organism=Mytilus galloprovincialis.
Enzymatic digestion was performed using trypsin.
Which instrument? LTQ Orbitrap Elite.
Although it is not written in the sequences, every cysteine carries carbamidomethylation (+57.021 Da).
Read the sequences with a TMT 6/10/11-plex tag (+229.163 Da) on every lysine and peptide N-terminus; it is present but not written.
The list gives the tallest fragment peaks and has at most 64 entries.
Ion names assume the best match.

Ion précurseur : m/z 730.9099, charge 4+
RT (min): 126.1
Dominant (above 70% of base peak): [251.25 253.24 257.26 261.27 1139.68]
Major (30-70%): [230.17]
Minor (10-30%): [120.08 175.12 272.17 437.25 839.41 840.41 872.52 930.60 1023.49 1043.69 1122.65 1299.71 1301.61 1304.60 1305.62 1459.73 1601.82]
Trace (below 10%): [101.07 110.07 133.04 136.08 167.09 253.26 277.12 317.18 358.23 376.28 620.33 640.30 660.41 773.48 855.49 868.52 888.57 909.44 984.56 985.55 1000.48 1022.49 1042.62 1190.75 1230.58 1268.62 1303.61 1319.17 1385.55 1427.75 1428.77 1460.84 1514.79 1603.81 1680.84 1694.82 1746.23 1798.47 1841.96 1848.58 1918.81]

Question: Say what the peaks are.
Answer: 175.12 (y_1 +R) | 272.17 (y_2 +P) | 872.52 (y_5 +NEK) | 1042.62 (y_7 +GL) | 1139.68 (y_8 +P) | 1299.71 (y_9 +C) | 1427.75 (y_10 +Q) | 1514.79 (y_11 +S) | 1601.82 (y_12 +S) | 930.60 (b_4) | 1043.69 (b_5 +L) | 1190.75 (b_6 +F) | 660.41 (b_7²⁺ +E) | 855.49 (y_5-NH3) | 1122.65 (y_8-NH3) | 101.07 (immonium Q) | 120.08 (immonium F) | 133.04 (immonium C(cam)) | 230.17 (tag ion)

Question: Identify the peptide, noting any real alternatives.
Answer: KITELFESSQCPGLNEKPR
Conf.: firm

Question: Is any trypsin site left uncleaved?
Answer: 1 skipped, after K1.

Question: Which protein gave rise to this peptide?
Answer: Caspase 2 (MGAL_10B090674, A0A8B6DQI6), residues 244 to 262.